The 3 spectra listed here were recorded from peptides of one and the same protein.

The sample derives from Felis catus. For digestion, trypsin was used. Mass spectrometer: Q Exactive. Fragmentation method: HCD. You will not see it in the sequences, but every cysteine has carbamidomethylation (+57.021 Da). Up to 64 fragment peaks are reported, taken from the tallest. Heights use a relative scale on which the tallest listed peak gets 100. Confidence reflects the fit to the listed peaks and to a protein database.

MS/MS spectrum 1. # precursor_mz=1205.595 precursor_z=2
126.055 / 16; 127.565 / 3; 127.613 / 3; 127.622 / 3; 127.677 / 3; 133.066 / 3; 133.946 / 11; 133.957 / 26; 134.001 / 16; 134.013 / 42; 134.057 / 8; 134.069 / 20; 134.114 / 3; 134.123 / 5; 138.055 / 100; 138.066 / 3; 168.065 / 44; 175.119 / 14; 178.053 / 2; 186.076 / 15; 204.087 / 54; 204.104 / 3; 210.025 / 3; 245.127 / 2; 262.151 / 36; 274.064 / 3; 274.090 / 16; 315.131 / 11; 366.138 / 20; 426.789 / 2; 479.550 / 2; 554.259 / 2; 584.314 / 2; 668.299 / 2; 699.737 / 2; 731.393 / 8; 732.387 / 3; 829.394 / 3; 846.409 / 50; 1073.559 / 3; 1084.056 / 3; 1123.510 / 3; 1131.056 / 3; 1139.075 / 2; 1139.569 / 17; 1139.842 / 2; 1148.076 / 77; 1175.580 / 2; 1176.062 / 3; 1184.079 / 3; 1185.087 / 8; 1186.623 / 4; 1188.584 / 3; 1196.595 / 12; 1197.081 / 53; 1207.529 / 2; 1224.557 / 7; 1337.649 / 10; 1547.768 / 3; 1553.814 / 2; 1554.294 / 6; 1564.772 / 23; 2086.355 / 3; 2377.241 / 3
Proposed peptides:
- DQAIRFDQVITNLNNNYESR, 0.99
Peak identities:
mz,ion
175.119,y1
245.127,y2-17
262.151,y2
315.131,b3
554.259,y4
584.314,b5
668.299,y5
731.393,b6
829.394,b7-17
846.409,b7
1084.056,y18^2
1123.510,y9
1139.075,y19-18^2
1139.569,y19-17^2
1148.076,y19^2
1186.623,b10
1196.595,precursor-18^2
1197.081,precursor-17^2
1207.529,y10-17
1224.557,y10
1337.649,y11
1547.768,y13-17
1564.772,y13

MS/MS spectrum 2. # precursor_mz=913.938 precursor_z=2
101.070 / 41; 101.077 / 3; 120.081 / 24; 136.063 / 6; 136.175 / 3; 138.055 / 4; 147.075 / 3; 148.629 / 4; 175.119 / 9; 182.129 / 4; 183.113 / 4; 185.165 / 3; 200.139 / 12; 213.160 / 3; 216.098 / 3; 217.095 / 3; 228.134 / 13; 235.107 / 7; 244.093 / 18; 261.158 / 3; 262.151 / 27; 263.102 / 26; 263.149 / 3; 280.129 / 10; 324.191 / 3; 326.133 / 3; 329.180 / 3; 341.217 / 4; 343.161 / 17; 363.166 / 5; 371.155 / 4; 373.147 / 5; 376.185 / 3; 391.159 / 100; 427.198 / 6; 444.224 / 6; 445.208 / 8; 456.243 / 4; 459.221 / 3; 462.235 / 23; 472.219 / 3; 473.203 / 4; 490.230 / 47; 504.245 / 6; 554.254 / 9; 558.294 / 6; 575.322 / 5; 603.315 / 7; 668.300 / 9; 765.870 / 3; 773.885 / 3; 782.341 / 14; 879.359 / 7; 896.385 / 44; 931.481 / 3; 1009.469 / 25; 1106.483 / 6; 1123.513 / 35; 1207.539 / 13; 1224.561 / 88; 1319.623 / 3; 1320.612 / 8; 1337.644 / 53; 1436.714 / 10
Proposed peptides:
- FDQVITNLNNNYESR, 0.99
Peak identities:
mz,ion
101.070,imm(Q)
120.081,imm(F)
175.119,y1
185.165,int VI-28
200.139,int QV-28
213.160,int VI
216.098,int TN
228.134,int QV
235.107,a2
244.093,int DQ
262.151,y2
263.102,b2
329.180,int ITN
341.217,int QVI
343.161,int DQV
363.166,a3
373.147,b3-18
391.159,b3
456.243,int DQVI
462.235,a4
472.219,b4-18
473.203,b4-17
490.230,b4
554.254,y4
575.322,a5
603.315,b5
668.300,y5
773.885,y13-18^2
782.341,y6
879.359,y7-17
896.385,y7
931.481,b8
1009.469,y8
1106.483,y9-17
1123.513,y9
1207.539,y10-17
1224.561,y10
1319.623,y11-18
1320.612,y11-17
1337.644,y11
1436.714,y12

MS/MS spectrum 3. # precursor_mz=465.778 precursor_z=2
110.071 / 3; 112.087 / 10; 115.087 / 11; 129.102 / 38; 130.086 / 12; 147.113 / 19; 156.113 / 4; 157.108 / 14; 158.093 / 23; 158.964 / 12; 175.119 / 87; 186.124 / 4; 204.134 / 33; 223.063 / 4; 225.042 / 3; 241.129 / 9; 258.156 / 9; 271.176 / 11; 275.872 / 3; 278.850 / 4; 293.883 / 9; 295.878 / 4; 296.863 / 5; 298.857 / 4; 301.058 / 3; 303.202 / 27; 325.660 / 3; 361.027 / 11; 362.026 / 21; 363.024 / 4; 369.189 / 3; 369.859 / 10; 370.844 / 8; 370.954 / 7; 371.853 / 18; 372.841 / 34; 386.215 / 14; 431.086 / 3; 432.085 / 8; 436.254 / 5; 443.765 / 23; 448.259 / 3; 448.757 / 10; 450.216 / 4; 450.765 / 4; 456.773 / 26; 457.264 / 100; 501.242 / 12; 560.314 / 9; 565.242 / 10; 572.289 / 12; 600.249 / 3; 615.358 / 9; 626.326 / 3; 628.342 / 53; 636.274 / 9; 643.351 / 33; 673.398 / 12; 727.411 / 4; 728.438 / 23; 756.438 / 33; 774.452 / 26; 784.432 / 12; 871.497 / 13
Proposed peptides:
- RTINSALR, 0.99
Peak identities:
mz,ion
112.087,imm(R-17)
157.108,y1-18
158.093,y1-17
175.119,y1
241.129,b2-17
258.156,b2
271.176,y2-17
456.773,precursor-18^2
457.264,precursor-17^2
560.314,y5
615.358,a6
626.326,b6-17
643.351,b6
673.398,y6
728.438,a7
756.438,b7
774.452,y7

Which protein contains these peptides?
Adiponectin A (ADIA, A0A3B0IPC1).

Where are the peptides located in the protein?
RTINSALR (129-136), DQAIRFDQVITNLNNNYESR (138-157), FDQVITNLNNNYESR (143-157).

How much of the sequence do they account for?
Of the 254 residues in the protein, the peptides cover 28, or 11%.